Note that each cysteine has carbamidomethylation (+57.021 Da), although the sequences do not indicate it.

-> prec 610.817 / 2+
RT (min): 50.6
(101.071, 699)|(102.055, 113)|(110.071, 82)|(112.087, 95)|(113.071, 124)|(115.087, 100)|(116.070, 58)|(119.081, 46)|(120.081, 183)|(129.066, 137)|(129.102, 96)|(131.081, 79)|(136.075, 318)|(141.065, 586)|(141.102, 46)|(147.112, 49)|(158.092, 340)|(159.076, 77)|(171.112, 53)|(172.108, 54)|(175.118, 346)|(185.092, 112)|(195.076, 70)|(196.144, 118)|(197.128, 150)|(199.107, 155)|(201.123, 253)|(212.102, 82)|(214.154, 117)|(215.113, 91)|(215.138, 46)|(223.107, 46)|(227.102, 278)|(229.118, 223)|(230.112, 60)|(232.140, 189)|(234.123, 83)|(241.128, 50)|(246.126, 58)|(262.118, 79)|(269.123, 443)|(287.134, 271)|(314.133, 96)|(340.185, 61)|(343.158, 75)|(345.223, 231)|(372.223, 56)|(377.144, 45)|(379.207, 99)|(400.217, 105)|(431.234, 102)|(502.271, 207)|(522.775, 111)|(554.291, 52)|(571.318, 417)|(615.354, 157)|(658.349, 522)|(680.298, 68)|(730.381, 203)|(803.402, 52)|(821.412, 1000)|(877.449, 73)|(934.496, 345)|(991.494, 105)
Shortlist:
1. GTQIYSPEIGR	99%
Theoretical neutral mass: 1219.6197 Da
Share of listed intensity explained: 69%
Protein: U5 small nuclear ribonucleoprotein 200 kDa helicase (Bma-snrp-200, A0A0H5S2Y0)
Residues: 838-848
Protein's organism: Brugia malayi
Ion assignments:
- y1, 175.12
- y2, 232.14
- y3, 345.22
- y5, 571.32
- y6, 658.35
- y7, 821.41
- y8, 934.50
- b2, 159.08
- b3, 287.13
- b4, 400.22
- y1-NH3, 158.09
- y2-NH3, 215.11
- y5-NH3, 554.29
- y7-H2O, 803.40
- y9-H2O²⁺, 522.78
- b2-H2O, 141.07
- b3-H2O, 269.12
- a2, 131.08
- a4, 372.22
- int(IG), 171.11
- int(SP), 185.09
- int(PE-CO), 199.11
- int(TQ-H2O), 212.10
- int(PE), 227.10
- int(TQ), 230.11
- int(SPE), 314.13
- int(PEI), 340.19
- immonium Q, 101.07
- immonium E, 102.06
- immonium R-NH3, 112.09
- immonium Y, 136.08

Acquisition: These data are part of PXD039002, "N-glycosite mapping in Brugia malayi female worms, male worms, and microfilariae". The biological source of the sample is Brugia malayi. Sample details: material: microfilariae; time: microfilariae; treatment: PNGase F deglycosylation in 18O water; extract: total tryptic peptides (no enrichment). Proteins were proteolysed with trypsin. Instrument and fragmentation method: Q Exactive, HCD.